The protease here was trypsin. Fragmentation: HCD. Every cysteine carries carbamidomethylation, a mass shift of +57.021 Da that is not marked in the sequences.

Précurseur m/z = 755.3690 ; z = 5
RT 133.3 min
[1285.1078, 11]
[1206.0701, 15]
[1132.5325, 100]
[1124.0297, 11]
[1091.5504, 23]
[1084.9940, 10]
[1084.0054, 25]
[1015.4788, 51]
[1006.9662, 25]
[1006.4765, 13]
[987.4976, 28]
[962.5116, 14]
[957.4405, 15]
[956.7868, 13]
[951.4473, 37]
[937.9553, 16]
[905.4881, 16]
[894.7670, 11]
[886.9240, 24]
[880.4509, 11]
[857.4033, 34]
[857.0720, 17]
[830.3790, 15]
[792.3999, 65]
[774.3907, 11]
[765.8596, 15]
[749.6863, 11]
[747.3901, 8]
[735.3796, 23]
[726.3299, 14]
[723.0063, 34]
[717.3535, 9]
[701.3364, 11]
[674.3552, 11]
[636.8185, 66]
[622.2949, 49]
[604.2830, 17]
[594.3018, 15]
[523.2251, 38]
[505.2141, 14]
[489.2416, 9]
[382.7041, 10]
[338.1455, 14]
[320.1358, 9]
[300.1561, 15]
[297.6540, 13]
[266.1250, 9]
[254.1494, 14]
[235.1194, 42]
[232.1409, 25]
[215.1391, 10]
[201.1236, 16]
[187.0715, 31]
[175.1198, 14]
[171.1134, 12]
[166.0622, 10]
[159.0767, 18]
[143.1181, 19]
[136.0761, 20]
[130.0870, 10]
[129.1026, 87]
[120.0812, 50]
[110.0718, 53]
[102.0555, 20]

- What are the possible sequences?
  EAHGQVLGLGELSAFPHQELEEEPRSEEGKQEGR (0.99)

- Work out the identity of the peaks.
    175.1198 y1+
  232.1409 y2+
  489.2416 y4+
  674.3552 y6+
  636.8185 y11++
  701.3364 y12++
  765.8596 y13++
  830.3790 y14++
  886.9240 y15++
  951.4473 y16++
  1015.4788 y17++
  1084.0054 y18++
  723.0063 y18+++
  1132.5325 y19++
  1206.0701 y20++
  1285.1078 y22++
  857.0720 y22+++
  894.7670 y23+++
  956.7868 y25+++
  338.1455 b3+
  523.2251 b5+
  622.2949 b6+
  735.3796 b7+
  792.3999 b8+
  905.4881 b9+
  962.5116 b10+
  1091.5504 b11+
  1006.4765 y17-H2O++
  1006.9662 y17-NH3++
  1124.0297 y19-NH3++
  320.1358 b3-H2O+
  505.2141 b5-H2O+
  604.2830 b6-H2O+
  774.3907 b8-H2O+
  594.3018 b12-NH3++
  102.0555 a1+
  143.1181 internal-LG-CO
  159.0767 internal-SA
  171.1134 internal-LG
  187.0715 internal-GE
  201.1236 internal-LS
  235.1194 internal-PH
  266.1250 internal-HQ
  300.1561 internal-LGE
  110.0718 imm. H
  120.0812 imm. F
  857.4033 y22+++ 13C

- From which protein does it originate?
  Ras-related protein Rab-44 (RAB44, Q7Z6P3), residues 651 to 684.

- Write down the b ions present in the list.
  b3, b5, b6, b7, b8, b9, b10 and b11.